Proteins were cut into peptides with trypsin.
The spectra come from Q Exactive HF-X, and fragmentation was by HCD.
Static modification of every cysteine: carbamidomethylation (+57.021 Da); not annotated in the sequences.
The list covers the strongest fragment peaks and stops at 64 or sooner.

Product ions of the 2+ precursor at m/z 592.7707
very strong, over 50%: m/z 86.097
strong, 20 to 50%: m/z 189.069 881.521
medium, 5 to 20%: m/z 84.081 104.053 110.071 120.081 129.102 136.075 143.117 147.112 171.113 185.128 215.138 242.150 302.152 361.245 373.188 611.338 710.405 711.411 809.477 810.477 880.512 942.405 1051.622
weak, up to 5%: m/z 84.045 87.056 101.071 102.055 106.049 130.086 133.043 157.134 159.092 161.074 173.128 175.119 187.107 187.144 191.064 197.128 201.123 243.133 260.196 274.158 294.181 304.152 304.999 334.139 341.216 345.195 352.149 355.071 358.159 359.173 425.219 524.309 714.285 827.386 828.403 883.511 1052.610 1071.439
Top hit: IEDLCEMFK
P(correct): 0.99
Molecular formula: C51H81N11O17S2 | Precursor error: +1.3 ppm | Share of listed intensity explained: 45% | Bonds covered: 7 of 8 | Order not shown by the fragments: C5-E6
Interpreted peaks: 84.045 -> immonium E-H2O; 84.081 -> immonium K-NH3; 86.097 -> immonium L/I; 102.055 -> immonium E; 104.053 -> immonium M; 120.081 -> immonium F; 129.102 -> y1-H2O; 130.086 -> y1-NH3; 133.043 -> immonium C(cam); 147.112 -> y1; 215.138 -> a2; 243.133 -> b2; 294.181 -> y2; 358.159 -> b3; 425.219 -> y3; 714.285 -> y5; 827.386 -> y6; 942.405 -> y7; 1071.439 -> y8
Probable second peptide in the scan: MGIAVVSYTLK, charge 2, m/z 591.33; its peaks: 189.069 -> b2; 260.196 -> y2; 302.152 -> b3; 361.245 -> y3; 373.188 -> b4; 524.309 -> y4; 611.338 -> y5; 710.405 -> y6; 809.477 -> y7; 880.512 -> y8